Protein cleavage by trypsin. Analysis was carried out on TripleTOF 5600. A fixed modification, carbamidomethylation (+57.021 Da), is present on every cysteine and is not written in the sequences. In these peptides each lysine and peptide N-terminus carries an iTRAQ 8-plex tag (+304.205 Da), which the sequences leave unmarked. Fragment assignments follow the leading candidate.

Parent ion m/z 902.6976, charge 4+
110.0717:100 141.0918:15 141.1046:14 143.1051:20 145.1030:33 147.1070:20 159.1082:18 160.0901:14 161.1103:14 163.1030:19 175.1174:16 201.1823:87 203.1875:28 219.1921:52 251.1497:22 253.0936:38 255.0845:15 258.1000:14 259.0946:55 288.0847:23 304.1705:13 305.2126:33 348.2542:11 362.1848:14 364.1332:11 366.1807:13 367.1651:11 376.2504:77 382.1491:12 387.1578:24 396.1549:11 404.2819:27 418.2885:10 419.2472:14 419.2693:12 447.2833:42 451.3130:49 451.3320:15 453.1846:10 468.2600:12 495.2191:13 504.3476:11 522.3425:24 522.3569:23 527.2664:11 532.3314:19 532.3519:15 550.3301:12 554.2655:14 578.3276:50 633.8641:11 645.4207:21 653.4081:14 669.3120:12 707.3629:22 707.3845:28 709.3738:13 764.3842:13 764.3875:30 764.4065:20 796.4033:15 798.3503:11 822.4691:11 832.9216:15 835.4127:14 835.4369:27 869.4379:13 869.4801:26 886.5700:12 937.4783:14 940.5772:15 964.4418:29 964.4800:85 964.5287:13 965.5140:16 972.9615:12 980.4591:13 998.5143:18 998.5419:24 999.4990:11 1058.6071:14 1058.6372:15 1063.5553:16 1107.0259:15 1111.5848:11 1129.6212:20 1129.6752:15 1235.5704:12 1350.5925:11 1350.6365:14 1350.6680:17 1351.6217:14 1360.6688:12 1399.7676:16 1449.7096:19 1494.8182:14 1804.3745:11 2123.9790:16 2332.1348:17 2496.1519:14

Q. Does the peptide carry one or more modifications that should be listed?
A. Nope.

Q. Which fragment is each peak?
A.
m/z 110.0717: immonium H
m/z 288.0847: int GDD
m/z 305.2126: intact tag
m/z 348.2542: a1
m/z 376.2504: b1
m/z 447.2833: b2
m/z 451.3130: y1
m/z 495.2191: int LEHD
m/z 504.3476: y2-H2O
m/z 522.3569: y2
m/z 550.3301: a3
m/z 578.3276: b3
m/z 653.4081: y3
m/z 707.3629: b4
m/z 764.3875: b5
m/z 832.9216: y12 2+
m/z 835.4369: b6
m/z 869.4801: y5
m/z 964.4800: b7
m/z 998.5143: y6
m/z 1063.5553: b8
m/z 1107.0259: b19 2+
m/z 1111.5848: y7
m/z 1235.5704: b10
m/z 1350.6365: b11
m/z 1449.7096: b12
m/z 1804.3745: precursor 2+
m/z 2123.9790: b18-H2O

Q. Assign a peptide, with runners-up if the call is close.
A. AAMEGAEVGDDVLEHDPTAFHLESEMAK [99%]

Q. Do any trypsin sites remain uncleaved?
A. Missed sites: 0.